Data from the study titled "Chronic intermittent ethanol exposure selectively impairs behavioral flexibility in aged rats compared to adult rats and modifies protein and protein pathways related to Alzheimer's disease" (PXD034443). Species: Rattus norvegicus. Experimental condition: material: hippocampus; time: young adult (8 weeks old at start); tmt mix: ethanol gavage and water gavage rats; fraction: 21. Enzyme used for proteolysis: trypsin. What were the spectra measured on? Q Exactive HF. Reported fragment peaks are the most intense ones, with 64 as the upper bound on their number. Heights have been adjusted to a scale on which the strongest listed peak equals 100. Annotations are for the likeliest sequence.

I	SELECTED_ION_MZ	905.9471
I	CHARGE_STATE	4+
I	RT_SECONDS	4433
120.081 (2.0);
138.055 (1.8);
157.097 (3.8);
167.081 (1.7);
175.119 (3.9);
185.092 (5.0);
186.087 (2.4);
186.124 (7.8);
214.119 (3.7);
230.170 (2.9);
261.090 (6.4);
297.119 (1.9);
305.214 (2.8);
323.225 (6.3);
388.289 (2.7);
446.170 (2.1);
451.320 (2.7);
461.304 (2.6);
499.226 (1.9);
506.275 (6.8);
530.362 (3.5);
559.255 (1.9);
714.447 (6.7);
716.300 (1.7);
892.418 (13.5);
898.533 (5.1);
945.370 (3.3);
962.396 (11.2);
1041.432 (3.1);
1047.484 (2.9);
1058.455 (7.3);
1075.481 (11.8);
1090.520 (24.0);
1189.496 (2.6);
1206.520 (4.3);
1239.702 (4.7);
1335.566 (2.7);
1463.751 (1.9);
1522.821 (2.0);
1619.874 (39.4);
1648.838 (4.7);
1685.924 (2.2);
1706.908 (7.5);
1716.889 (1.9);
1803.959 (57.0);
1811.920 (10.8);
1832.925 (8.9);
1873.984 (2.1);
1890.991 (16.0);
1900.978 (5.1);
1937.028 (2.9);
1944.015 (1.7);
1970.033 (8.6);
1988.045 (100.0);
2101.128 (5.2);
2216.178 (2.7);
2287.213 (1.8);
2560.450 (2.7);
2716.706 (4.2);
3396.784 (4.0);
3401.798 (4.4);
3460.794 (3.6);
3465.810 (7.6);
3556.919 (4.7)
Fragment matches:
* 120.081 = imm. F
* 157.097 = VG internal
* 167.081 = PS-H2O internal
* 175.119 = y1
* 185.092 = PS internal
* 186.087 = AN internal
* 186.124 = a2
* 214.119 = b2
* 261.090 = ME internal
* 305.214 = whole tag
* 446.170 = MEAN internal
* 499.226 = b5
* 506.275 = y4
* 530.362 = PK[+304.2071] internal
* 714.447 = PSPK[+304.2071] internal
* 716.300 = b7-NH3
* 892.418 = y8
* 898.533 = PSPSPK[+304.2071] internal
* 945.370 = b9-NH3
* 962.396 = b9
* 1047.484 = a10
* 1058.455 = b10-NH3
* 1075.481 = b10
* 1090.520 = y10
* 1189.496 = b11-NH3
* 1206.520 = b11
* 1335.566 = b12
* 1522.821 = y11
* 1619.874 = y12
* 1706.908 = y13
* 1803.959 = y14
* 1890.991 = y15
* 1970.033 = y16-H2O
* 1988.045 = y16
* 2101.128 = y17
Likeliest peptide: NVGNNSFNDIMEANLPSPSPK[+304.2071]PTPSSDMTVR - 99%
Mods: a TMTpro tag on K21
Formula: C147[13C]7H247N41[15N]2O53S2
Precursor error: +0.6 ppm
Intensity explained: 78%
Stretches of unproven order: N1-V2, G3-N5, S6-D9, A13-N14, P22-T23, P24-D27, M28-V30